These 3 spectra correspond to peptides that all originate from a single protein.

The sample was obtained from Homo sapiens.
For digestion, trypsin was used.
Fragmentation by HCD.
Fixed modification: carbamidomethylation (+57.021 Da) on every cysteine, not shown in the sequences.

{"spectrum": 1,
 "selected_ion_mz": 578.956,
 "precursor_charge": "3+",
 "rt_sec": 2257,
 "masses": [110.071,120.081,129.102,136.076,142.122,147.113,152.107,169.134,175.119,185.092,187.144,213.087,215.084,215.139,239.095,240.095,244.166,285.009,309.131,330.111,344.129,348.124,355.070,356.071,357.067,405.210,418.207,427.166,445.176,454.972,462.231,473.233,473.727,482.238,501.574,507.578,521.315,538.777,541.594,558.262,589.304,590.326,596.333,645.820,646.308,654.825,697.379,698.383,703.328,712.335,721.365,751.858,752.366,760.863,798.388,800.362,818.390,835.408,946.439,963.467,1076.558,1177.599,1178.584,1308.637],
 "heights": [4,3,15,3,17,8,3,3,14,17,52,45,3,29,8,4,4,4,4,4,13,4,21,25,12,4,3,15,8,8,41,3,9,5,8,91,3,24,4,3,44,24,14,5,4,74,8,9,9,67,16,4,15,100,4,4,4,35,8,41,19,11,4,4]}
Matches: {"ITPDMTLQNMKGTER": "99%"}
Labelled peaks:
* 175.119 = y1
* 185.092 = internal PD-CO
* 187.144 = a2
* 213.087 = internal PD
* 215.139 = b2
* 330.111 = internal DMT-H2O
* 344.129 = internal PDM
* 348.124 = internal DMT
* 405.210 = y3
* 418.207 = y7^2
* 445.176 = internal TPDM
* 462.231 = y4
* 473.233 = y8-H2O^2
* 473.727 = y8-NH3^2
* 482.238 = y8^2
* 507.578 = y13^3
* 538.777 = y9^2
* 558.262 = b5
* 589.304 = y10^2
* 590.326 = y5
* 645.820 = y11-H2O^2
* 646.308 = y11-NH3^2
* 654.825 = y11^2
* 703.328 = y12-H2O^2
* 712.335 = y12^2
* 721.365 = y6
* 751.858 = y13-H2O^2
* 760.863 = y13^2
* 818.390 = y7-NH3
* 835.408 = y7
* 946.439 = y8-NH3
* 963.467 = y8
* 1076.558 = y9
* 1177.599 = y10
* 1308.637 = y11

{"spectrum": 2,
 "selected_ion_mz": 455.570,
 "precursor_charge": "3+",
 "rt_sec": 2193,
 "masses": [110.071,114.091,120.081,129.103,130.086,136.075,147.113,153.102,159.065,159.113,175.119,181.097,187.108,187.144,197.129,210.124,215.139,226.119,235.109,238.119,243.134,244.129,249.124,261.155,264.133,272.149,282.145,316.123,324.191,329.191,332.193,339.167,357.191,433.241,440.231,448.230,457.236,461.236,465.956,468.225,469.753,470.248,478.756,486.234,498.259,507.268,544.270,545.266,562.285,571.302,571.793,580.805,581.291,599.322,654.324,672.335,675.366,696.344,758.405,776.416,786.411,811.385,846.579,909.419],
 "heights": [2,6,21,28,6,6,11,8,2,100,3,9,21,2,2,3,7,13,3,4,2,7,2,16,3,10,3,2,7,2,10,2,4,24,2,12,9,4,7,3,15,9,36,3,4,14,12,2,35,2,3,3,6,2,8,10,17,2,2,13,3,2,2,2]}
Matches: {"SVFGTPTLETANK": "90%"}
Labelled peaks:
* 120.081 = imm F
* 129.103 = y1-H2O
* 130.086 = y1-NH3
* 147.113 = y1
* 159.113 = a2
* 187.108 = b2
* 187.144 = internal TL-CO
* 197.129 = internal TL-H2O
* 215.139 = internal TL
* 243.134 = internal LE
* 244.129 = y2-NH3
* 261.155 = y2
* 332.193 = y3
* 433.241 = y4
* 478.756 = y9-H2O^2
* 507.268 = y10-H2O^2
* 544.270 = y5-H2O
* 562.285 = y5
* 580.805 = y11-H2O^2
* 581.291 = y11-NH3^2
* 672.335 = b7-H2O
* 675.366 = y6
* 758.405 = y7-H2O
* 776.416 = y7

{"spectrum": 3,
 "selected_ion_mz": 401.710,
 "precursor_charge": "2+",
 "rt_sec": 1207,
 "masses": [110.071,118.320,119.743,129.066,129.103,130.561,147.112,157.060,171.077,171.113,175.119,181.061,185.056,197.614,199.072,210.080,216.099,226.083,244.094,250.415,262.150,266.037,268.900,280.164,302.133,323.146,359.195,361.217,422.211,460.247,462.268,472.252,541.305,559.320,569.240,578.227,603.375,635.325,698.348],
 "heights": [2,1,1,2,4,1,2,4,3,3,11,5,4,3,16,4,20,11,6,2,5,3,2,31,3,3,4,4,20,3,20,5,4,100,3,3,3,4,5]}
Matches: {"NEPTVSR": "90%"}
Labelled peaks:
* 175.119 = y1
* 216.099 = a2
* 226.083 = b2-H2O
* 244.094 = b2
* 262.150 = y2
* 280.164 = y5^2
* 361.217 = y3
* 462.268 = y4
* 541.305 = y5-H2O
* 559.320 = y5

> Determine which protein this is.
E3 SUMO-protein ligase RanBP2 (RANBP2, P49792).